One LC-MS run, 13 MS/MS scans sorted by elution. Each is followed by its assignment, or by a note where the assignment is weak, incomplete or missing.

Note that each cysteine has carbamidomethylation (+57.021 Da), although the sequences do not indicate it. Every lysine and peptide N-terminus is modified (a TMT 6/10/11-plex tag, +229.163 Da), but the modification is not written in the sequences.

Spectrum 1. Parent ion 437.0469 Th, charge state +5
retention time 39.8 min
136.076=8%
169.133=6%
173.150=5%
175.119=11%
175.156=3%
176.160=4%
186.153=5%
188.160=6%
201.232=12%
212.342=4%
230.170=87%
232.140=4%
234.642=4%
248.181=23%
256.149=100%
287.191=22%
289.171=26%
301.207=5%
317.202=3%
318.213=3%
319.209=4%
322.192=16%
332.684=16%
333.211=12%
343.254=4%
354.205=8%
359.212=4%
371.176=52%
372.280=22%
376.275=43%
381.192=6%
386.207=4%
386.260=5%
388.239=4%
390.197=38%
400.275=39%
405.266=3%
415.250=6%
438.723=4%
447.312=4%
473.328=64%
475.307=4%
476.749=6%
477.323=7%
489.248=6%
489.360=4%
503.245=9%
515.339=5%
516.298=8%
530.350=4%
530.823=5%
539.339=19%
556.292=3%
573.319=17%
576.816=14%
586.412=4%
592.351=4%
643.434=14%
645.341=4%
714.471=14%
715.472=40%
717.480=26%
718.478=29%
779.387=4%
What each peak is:
y1 376.275
y2 477.323
y3 592.351
y4^2 475.307
y5^2 539.339
b3^2 332.684
b4 779.387
b4^2 390.197
b5^2 438.723
b6^2 503.245
y5-NH3^2 530.823
b4-H2O^2 381.192
imm(Y) 136.076
cleaved tag 230.170
Candidate sequences:
- RYDDPEVQKDTK: 0.99
Precursor error: -3.0 ppm
Matched intensity: 27%
Neutral mass: 2180.198 Da

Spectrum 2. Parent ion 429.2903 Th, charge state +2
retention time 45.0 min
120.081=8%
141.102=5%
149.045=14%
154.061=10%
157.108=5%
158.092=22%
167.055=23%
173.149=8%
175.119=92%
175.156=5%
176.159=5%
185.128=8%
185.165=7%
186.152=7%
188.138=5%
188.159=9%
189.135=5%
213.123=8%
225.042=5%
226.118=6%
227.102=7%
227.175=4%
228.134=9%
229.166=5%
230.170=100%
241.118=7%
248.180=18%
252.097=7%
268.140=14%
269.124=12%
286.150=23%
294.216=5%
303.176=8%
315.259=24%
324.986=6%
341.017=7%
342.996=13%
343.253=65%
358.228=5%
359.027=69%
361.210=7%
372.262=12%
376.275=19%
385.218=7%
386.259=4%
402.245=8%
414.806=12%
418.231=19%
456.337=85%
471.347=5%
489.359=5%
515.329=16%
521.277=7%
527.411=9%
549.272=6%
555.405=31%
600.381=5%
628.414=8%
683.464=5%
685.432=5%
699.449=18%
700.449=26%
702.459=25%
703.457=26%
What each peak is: none
Candidate sequences: no confident match
Neutral mass: 856.566 Da

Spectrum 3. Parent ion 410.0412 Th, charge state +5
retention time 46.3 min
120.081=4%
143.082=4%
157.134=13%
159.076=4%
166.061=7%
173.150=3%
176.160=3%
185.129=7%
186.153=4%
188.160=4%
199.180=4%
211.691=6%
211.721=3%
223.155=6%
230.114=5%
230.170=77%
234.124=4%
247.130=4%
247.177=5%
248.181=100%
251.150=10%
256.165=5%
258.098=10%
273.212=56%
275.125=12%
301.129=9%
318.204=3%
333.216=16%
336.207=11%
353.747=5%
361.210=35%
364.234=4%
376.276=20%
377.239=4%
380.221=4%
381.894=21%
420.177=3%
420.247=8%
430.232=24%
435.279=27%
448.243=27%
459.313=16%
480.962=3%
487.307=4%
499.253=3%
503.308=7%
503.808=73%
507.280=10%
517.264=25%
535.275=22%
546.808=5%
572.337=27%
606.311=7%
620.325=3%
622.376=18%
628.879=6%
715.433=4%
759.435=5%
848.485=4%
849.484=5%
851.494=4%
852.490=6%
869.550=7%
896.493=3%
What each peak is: none
Candidate sequences: not identified
Neutral mass: 2045.170 Da

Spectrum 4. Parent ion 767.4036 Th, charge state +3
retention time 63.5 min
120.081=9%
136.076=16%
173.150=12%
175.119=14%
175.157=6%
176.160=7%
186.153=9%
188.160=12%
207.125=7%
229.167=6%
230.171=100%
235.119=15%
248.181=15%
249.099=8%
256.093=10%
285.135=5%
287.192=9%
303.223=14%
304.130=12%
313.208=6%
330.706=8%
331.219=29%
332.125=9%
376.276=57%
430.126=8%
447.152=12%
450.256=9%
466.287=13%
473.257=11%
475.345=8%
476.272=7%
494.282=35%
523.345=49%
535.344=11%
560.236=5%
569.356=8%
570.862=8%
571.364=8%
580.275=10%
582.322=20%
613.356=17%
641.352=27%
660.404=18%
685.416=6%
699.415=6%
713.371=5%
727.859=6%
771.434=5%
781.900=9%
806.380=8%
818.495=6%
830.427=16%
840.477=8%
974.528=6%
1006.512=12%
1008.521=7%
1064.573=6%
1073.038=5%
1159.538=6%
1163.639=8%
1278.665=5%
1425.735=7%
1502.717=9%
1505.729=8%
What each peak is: none
Candidate sequences: unassigned
Neutral mass: 2299.189 Da

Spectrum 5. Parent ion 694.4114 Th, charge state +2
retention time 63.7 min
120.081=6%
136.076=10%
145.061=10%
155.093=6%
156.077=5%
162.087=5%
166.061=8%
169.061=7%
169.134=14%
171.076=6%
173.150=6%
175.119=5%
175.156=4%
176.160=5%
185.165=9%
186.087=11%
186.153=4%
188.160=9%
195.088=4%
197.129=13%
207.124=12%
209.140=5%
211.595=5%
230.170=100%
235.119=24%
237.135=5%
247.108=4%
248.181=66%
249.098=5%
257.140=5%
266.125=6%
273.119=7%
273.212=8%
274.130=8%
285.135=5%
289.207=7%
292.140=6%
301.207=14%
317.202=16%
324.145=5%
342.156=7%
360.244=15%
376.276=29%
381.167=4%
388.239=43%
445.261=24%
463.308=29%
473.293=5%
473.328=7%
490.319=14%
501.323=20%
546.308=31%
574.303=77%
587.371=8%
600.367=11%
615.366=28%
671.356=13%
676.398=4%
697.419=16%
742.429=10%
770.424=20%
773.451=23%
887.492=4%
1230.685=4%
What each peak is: none
Candidate sequences: unassigned
Neutral mass: 1386.808 Da

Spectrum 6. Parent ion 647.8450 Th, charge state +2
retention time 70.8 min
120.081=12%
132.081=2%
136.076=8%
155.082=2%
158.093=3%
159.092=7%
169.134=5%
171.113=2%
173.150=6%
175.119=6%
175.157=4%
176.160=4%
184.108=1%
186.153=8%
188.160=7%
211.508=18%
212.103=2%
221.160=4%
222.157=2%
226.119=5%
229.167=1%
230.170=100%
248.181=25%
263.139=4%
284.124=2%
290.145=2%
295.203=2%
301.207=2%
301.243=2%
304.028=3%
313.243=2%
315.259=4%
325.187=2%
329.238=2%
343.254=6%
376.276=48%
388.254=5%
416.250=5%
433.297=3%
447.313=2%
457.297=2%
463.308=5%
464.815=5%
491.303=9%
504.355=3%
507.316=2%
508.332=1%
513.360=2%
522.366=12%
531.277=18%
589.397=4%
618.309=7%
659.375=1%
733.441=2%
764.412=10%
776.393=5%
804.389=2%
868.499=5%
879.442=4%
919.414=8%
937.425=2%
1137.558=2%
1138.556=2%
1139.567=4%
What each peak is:
y1 376.276
y2 447.313
y5 764.412
y6 879.442
b1 416.250
b2 531.277
b6 919.414
a1 388.254
a3 618.309
imm(W) 159.092
cleaved tag 230.170
Candidate sequences:
- WDDMAAK: 0.35
- something unlisted: 0.65
Neutral mass: 1293.675 Da

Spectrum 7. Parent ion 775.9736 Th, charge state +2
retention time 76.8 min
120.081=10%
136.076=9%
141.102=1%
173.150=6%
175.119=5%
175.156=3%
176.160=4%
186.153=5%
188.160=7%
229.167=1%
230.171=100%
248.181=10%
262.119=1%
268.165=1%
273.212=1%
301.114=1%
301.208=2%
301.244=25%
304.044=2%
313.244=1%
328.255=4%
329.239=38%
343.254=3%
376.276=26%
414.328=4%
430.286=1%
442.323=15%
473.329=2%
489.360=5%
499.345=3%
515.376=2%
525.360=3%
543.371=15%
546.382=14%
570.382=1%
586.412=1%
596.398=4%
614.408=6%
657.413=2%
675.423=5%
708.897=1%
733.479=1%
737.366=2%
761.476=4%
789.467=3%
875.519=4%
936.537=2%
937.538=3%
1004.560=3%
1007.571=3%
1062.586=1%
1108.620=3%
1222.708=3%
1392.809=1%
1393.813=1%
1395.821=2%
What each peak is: none
Candidate sequences: unidentified
Neutral mass: 1549.933 Da
Some peaks fit a peptide that may have been co-isolated: VITAFNEGLK/2 at m/z 775.47, with y1 376.276, b2 442.323, y2 489.360, b3 543.371, y3 546.382, b4 614.408, y4 675.423, b5 761.476, y5 789.467, b6 875.519, y6 936.537, b7 1004.560, y7 1007.571, y8 1108.620

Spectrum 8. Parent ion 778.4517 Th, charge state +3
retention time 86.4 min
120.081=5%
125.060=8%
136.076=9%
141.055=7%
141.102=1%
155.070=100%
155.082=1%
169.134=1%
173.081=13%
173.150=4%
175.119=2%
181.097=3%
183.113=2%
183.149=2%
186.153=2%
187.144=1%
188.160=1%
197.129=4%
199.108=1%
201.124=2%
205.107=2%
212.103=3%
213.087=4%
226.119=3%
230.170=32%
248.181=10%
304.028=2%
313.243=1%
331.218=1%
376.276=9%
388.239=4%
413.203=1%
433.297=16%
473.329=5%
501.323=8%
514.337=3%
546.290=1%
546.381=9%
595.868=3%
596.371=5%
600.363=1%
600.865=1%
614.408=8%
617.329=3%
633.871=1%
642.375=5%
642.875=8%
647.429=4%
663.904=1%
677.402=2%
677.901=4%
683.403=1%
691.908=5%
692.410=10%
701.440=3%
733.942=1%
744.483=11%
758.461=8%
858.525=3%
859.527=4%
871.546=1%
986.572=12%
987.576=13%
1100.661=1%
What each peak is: none
Candidate sequences: unassigned
Neutral mass: 2332.333 Da

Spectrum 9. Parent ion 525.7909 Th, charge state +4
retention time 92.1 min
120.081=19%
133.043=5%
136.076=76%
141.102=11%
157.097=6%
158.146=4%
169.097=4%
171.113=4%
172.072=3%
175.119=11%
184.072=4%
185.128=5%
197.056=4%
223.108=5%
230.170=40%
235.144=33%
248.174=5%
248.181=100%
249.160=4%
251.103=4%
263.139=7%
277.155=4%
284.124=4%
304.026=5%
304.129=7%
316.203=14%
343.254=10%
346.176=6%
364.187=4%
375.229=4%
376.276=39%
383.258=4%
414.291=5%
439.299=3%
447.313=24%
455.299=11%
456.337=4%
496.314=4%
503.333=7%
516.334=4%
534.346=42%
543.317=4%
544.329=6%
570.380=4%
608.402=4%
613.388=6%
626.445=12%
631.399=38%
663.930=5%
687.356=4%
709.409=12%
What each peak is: none
Candidate sequences: unassigned
Neutral mass: 2099.134 Da

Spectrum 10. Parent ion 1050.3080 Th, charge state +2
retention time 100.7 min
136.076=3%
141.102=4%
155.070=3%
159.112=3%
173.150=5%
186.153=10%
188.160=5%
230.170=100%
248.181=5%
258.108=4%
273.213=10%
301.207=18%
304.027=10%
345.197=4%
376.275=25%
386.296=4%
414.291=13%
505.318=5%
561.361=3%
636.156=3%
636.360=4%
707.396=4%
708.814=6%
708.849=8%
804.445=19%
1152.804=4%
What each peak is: none
Candidate sequences: unknown
Neutral mass: 2098.601 Da

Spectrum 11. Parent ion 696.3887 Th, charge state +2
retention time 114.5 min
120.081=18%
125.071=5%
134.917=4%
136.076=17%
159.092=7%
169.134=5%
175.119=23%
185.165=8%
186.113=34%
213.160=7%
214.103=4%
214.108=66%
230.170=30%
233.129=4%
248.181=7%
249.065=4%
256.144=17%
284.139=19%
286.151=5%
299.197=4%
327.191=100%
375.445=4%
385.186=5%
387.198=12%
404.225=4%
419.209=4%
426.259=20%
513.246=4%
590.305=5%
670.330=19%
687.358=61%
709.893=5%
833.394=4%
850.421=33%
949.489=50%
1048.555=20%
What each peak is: none
Candidate sequences: no confident match
Neutral mass: 1390.763 Da

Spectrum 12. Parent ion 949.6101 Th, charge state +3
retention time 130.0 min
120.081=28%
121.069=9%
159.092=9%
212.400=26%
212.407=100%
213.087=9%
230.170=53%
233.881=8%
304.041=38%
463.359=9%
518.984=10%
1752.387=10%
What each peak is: none
Candidate sequences: not identified
Neutral mass: 2845.808 Da

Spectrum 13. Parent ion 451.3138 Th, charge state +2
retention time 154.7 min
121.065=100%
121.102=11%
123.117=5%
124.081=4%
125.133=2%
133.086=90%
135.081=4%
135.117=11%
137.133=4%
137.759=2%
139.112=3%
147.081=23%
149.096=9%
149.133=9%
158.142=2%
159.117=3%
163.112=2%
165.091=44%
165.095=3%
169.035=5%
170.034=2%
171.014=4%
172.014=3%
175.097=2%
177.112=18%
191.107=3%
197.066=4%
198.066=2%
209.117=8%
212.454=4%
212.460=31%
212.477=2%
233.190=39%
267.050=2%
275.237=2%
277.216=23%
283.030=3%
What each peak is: none
Candidate sequences: unknown
Neutral mass: 900.613 Da

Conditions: The sample was obtained from Mus musculus. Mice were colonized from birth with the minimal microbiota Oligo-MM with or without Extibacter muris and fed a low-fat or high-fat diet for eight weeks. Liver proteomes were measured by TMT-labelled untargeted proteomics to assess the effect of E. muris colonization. Liver lysed in urea/CHAPS buffer, desalted, TMT-10-plex labelled; nano-UPLC (C18, 150 min gradient) on Q Exactive HF; search against mouse UniProt in ProteomeDiscoverer 2.2. Sample details: material: liver. Digestion enzyme: trypsin. Instrument of acquisition: Q Exactive HF.